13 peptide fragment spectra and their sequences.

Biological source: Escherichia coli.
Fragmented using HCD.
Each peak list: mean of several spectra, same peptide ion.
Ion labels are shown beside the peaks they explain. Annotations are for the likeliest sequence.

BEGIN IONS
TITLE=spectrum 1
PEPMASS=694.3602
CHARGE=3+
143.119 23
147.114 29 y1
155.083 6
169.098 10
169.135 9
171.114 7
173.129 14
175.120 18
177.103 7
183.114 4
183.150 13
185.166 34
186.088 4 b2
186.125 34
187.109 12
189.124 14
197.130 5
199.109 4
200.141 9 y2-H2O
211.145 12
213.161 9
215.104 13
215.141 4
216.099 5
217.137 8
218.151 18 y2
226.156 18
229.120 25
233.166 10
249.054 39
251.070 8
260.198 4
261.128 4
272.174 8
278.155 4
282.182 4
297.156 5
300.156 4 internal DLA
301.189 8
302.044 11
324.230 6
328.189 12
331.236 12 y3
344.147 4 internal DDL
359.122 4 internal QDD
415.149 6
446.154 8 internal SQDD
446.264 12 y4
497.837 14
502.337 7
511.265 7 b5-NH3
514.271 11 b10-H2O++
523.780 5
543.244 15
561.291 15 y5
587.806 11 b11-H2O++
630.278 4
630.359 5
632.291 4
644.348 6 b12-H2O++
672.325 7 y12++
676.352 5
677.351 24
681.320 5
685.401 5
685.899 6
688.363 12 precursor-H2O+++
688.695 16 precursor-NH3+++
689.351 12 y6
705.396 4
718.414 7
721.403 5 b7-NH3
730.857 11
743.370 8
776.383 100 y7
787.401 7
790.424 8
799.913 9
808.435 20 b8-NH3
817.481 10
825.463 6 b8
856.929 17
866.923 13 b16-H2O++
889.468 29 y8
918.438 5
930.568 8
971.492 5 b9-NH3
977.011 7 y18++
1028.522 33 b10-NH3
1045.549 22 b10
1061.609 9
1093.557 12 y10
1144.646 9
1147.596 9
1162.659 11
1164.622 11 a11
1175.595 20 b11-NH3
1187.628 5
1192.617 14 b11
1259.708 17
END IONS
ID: QGSVRPLSYGFISQDDLAK
Probability correct: 99%
Alternative assignments: none close
PTMs: none
Chemical formula: C92H145N25O30
Backbone bonds with an ion: 14 of 18
Species: Escherichia coli

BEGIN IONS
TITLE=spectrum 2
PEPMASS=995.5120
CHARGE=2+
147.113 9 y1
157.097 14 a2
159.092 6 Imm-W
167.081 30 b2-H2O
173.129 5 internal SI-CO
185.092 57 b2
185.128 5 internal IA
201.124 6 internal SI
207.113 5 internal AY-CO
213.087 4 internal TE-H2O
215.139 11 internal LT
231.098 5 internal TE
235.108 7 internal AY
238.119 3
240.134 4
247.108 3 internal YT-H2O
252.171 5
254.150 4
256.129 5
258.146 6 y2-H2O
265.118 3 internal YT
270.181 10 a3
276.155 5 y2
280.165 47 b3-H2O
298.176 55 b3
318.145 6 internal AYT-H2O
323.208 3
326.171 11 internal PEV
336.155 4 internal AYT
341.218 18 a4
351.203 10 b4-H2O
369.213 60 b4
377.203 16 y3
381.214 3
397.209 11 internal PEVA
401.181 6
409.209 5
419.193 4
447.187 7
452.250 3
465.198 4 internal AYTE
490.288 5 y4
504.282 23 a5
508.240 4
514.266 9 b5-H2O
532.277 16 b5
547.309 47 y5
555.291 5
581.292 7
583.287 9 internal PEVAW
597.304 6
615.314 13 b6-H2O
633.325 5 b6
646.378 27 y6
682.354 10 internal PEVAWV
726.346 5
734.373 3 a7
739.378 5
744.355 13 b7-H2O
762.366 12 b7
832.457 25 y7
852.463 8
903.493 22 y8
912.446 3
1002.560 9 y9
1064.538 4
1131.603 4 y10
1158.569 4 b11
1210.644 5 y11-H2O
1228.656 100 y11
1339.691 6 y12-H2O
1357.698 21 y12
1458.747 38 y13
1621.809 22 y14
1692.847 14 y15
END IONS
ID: PSIAYTEPEVAWVGLTEK
Probability correct: 99%
Alternative assignments: none close
PTMs: none
Chemical formula: C92H140N20O29
Backbone bonds with an ion: 16 of 17
Species: Escherichia coli

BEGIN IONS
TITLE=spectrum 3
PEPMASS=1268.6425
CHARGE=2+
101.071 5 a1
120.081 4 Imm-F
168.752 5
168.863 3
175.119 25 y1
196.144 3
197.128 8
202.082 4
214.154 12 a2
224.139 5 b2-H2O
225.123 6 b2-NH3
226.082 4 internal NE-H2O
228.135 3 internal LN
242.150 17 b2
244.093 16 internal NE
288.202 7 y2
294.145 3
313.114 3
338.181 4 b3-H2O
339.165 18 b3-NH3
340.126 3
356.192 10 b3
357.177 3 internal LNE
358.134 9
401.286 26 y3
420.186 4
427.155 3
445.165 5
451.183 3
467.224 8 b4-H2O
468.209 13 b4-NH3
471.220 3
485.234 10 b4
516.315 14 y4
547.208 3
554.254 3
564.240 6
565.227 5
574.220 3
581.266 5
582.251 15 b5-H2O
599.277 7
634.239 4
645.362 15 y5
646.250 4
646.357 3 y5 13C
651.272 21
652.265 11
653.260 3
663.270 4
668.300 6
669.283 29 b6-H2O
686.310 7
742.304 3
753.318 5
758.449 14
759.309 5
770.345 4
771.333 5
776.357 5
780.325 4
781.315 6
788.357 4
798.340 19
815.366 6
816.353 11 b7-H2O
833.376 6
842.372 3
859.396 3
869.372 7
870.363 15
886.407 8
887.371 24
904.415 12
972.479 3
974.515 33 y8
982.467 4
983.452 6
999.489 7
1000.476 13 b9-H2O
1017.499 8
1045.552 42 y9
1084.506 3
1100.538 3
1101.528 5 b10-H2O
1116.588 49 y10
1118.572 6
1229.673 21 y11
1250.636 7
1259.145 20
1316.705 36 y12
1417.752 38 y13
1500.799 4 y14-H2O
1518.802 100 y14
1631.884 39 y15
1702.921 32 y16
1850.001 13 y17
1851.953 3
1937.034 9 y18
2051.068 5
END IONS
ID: QLNEN[+0.9840]SFAITTSLAASEIEDLIR
Probability correct: 99%
Alternative assignments: none close
PTMs: deamidation on N5
Chemical formula: C109H178N28O41
Backbone bonds with an ion: 19 of 22
Species: Escherichia coli

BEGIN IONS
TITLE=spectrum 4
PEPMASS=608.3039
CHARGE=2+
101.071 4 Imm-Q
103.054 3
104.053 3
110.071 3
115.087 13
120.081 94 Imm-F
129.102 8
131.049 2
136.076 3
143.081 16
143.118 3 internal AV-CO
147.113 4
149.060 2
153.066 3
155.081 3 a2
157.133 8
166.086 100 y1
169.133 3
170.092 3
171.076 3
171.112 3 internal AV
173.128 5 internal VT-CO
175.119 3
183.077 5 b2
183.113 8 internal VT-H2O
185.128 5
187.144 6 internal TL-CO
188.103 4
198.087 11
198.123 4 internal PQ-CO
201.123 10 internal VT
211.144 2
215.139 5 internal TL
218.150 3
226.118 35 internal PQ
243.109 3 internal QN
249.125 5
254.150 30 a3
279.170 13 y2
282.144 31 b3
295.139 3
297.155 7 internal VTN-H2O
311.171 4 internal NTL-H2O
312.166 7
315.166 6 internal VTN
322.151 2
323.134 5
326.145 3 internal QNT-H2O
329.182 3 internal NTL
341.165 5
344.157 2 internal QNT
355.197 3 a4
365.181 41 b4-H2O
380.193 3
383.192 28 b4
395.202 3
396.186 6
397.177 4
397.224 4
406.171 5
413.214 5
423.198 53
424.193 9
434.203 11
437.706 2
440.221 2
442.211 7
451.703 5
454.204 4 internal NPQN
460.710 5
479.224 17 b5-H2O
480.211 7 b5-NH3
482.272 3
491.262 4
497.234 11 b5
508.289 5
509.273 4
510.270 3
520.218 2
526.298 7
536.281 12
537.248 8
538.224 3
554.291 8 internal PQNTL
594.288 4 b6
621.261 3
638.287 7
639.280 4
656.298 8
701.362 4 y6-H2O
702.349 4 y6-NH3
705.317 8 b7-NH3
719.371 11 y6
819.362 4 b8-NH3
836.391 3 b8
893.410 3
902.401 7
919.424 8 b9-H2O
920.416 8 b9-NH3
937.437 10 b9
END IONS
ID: Q[-17.0265]AVTNPQNTLF
Probability correct: 99%
Alternative assignments: none close
PTMs: cyclisation to pyroglutamate on Q1
Chemical formula: C54H82N14O18
Backbone bonds with an ion: 8 of 10
Species: Escherichia coli

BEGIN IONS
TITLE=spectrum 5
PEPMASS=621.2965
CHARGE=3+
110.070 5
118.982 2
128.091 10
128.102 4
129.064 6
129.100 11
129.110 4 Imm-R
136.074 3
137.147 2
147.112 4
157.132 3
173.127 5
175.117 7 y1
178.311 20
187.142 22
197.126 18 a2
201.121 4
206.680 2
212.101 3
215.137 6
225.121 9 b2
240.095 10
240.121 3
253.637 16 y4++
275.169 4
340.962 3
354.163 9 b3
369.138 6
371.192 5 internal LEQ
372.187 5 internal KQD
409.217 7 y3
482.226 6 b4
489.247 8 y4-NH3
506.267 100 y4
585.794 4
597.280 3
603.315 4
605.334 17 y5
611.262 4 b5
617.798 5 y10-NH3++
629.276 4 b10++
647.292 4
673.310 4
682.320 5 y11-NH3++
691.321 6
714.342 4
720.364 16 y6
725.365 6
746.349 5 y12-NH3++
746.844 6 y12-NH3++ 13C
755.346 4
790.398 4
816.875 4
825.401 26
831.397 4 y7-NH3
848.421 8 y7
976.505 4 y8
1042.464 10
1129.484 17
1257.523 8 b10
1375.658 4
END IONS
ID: Q[-17.0265]LEQEQM[+15.9949]KQDVPSFR
Probability correct: 99%
Alternative assignments: none close
PTMs: cyclisation to pyroglutamate on Q1 and oxidation on M7
Chemical formula: C79H124N22O28S
Backbone bonds with an ion: 11 of 14
Species: Escherichia coli

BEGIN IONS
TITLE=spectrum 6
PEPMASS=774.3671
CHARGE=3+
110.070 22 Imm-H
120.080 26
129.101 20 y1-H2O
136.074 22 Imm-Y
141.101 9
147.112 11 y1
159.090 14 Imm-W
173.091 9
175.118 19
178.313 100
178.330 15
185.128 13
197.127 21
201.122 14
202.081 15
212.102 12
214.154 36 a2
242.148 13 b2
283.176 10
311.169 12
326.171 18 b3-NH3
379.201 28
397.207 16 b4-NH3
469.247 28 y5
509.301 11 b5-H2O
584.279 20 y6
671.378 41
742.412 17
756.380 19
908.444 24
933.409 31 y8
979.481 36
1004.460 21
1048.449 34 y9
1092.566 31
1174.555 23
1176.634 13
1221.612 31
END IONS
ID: QITALVSNMDSLDWYN[+0.9840]GAHGK
Probability correct: 90%
Alternative assignments: none close
PTMs: deamidation on N16
Chemical formula: C101H153N27O34S
Backbone bonds with an ion: 6 of 20
Species: Escherichia coli

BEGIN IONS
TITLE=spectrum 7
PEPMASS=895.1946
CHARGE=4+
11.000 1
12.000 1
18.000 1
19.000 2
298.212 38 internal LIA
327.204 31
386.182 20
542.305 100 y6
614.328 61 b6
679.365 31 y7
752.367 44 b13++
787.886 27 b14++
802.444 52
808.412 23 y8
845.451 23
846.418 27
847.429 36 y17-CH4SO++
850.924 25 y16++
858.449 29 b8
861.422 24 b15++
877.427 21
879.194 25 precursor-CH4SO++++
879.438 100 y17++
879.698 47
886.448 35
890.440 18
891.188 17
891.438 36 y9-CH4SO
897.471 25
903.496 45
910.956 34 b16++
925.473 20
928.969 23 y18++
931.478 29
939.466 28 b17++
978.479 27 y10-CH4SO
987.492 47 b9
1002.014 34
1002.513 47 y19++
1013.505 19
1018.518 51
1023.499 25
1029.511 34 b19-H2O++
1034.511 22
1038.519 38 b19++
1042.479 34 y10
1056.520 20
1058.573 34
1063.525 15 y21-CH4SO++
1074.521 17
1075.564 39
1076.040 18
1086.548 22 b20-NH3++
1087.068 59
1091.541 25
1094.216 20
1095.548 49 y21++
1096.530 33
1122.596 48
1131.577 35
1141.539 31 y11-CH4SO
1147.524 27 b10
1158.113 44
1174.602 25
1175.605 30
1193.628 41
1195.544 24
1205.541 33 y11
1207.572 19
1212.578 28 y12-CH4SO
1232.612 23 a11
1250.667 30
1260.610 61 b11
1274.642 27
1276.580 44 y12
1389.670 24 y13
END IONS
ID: RAVEGTPFEC[+57.0215]LKDAFVGPTLIAYSM[+15.9949]EHPGAAAR
Probability correct: 99%
Alternative assignments: none close
PTMs: carbamidomethylation on C10 and oxidation on M25
Chemical formula: C158H245N43O48S2
Backbone bonds with an ion: 19 of 32
Species: Escherichia coli

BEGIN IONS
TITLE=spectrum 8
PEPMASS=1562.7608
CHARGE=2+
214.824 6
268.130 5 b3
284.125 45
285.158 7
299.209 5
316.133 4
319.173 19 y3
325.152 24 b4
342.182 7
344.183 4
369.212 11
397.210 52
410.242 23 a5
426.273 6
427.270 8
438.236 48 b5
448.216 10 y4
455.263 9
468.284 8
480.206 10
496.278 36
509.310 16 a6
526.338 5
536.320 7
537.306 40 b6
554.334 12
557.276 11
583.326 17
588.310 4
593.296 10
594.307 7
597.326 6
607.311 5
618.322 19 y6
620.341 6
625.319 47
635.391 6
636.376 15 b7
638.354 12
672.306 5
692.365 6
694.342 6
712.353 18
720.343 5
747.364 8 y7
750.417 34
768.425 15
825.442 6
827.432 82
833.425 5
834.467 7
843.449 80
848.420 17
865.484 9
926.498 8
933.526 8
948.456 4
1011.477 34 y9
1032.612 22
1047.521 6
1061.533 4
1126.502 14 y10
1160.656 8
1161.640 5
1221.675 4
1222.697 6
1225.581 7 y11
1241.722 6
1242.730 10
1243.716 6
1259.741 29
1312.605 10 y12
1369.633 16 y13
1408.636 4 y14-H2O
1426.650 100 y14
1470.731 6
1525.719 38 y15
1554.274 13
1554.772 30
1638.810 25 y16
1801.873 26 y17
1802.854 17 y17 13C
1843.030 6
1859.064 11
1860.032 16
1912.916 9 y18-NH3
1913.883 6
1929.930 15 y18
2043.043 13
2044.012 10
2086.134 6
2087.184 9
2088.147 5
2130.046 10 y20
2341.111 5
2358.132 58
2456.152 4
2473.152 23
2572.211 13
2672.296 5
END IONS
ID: Q[-17.0265]GVGLVVDPM[+15.9949]SLQYLVGGSVDYTEGLEGSR
Probability correct: 99%
Alternative assignments: none close
PTMs: cyclisation to pyroglutamate on Q1 and oxidation on M10
Chemical formula: C136H214N34O48S
Backbone bonds with an ion: 20 of 29
Species: Escherichia coli

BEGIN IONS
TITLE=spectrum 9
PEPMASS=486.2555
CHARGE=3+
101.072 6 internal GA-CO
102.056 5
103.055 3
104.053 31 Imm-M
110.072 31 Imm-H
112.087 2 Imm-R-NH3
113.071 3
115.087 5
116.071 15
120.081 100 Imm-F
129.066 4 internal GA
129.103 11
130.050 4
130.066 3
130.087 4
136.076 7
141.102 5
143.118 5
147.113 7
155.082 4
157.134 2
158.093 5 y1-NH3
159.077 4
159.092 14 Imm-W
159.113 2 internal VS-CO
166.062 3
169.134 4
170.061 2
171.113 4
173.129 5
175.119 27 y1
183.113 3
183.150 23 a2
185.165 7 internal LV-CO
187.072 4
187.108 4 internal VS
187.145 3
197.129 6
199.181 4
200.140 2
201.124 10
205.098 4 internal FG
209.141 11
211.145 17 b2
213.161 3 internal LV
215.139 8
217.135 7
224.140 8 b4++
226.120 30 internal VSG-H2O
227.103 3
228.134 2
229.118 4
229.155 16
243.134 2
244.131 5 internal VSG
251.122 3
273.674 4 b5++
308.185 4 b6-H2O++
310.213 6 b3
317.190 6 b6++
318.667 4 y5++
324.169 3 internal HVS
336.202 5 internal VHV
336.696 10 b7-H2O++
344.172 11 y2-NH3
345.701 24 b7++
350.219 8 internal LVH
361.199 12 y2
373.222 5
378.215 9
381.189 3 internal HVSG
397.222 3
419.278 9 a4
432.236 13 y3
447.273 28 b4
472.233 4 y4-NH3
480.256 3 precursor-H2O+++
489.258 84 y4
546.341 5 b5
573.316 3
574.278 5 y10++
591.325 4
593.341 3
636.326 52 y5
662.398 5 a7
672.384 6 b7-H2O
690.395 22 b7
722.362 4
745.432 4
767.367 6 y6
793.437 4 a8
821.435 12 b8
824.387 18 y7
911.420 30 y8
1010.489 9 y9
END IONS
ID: PLVHVSGMFGAWR
Probability correct: 99%
Alternative assignments: none close
PTMs: none
Chemical formula: C68H101N19O15S
Backbone bonds with an ion: 11 of 12
Species: Escherichia coli

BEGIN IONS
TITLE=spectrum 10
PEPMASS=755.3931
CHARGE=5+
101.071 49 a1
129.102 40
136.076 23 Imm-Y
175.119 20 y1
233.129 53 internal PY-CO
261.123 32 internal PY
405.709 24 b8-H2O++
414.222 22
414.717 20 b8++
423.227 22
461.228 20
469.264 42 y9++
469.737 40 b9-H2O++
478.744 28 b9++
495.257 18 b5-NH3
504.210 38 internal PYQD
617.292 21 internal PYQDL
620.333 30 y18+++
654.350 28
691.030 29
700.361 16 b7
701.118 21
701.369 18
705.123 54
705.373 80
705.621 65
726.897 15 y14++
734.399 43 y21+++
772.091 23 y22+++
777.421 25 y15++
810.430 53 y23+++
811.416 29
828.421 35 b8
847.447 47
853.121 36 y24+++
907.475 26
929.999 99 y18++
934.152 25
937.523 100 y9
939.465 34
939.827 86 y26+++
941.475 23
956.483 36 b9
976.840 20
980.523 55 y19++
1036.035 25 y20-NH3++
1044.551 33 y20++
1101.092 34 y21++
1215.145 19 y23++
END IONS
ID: QSKPASTQQPYQDLLQTPAHTTAQSKPQQAAPVAR
Probability correct: 90%
Alternative assignments: none close
PTMs: none
Chemical formula: C162H262N50O54
Backbone bonds with an ion: 14 of 34

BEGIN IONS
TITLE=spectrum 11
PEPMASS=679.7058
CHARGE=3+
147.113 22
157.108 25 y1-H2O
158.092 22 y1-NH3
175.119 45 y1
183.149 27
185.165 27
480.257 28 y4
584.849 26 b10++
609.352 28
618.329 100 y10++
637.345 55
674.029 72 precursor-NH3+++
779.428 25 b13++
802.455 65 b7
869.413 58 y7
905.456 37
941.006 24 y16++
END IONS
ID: RAGIKFEPIRPYEFTGR
Probability correct: 90%
Alternative assignments: none close
PTMs: none
Chemical formula: C94H145N27O24
Backbone bonds with an ion: 5 of 16
Species: Escherichia coli

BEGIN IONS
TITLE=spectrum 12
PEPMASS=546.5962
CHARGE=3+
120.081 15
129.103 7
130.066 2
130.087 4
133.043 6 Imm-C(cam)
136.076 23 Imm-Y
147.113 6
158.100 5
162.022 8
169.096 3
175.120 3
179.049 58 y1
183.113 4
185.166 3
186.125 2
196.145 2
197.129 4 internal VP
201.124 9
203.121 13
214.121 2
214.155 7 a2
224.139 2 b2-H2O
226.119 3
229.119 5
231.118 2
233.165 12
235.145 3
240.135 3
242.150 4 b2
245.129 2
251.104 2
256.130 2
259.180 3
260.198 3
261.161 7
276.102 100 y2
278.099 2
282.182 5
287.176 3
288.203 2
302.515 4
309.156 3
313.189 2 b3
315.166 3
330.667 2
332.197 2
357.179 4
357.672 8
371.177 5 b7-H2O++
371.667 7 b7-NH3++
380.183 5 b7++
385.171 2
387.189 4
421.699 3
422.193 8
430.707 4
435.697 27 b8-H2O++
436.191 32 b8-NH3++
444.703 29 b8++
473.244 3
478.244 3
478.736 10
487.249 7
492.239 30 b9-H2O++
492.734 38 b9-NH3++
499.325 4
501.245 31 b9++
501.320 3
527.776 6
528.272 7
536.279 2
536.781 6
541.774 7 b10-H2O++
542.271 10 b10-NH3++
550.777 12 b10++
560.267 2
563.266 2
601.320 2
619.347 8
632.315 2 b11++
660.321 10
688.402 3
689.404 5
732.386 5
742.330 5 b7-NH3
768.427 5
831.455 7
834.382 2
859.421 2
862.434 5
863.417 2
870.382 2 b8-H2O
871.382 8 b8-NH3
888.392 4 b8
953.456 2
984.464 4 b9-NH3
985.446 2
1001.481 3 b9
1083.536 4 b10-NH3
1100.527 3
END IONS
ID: QLAHDGHELVYVPC[+57.0215]
Probability correct: 99%
Alternative assignments: none close
PTMs: carbamidomethylation on C14
Chemical formula: C72H108N20O22S
Backbone bonds with an ion: 9 of 13
Species: Escherichia coli

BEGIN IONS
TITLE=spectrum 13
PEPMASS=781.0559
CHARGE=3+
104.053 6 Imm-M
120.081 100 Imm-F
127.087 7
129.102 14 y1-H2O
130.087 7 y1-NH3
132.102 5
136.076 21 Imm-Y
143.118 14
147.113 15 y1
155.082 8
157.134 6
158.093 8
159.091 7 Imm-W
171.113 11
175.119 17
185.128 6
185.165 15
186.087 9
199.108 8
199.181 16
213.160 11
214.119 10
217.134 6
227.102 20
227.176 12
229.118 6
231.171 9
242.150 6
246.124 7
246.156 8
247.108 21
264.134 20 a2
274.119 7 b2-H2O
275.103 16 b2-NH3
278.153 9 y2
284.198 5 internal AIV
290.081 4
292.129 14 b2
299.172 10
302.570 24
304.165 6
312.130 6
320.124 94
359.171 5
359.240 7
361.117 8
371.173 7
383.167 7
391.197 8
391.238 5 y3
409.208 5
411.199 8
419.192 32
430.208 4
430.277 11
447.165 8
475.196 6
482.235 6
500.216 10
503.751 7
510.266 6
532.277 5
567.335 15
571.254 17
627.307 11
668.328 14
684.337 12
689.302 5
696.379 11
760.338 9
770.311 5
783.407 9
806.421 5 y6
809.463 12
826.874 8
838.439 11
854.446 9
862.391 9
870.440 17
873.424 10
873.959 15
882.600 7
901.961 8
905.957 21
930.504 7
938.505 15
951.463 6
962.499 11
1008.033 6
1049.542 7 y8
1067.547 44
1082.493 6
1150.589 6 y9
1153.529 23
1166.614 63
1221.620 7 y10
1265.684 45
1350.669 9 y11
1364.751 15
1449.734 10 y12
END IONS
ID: QYGPFN[+0.9840]AIVEATDKTWQLMK
Probability correct: 99%
Alternative assignments: none close
PTMs: deamidation on N6
Chemical formula: C107H161N25O32S
Backbone bonds with an ion: 10 of 19
Species: Escherichia coli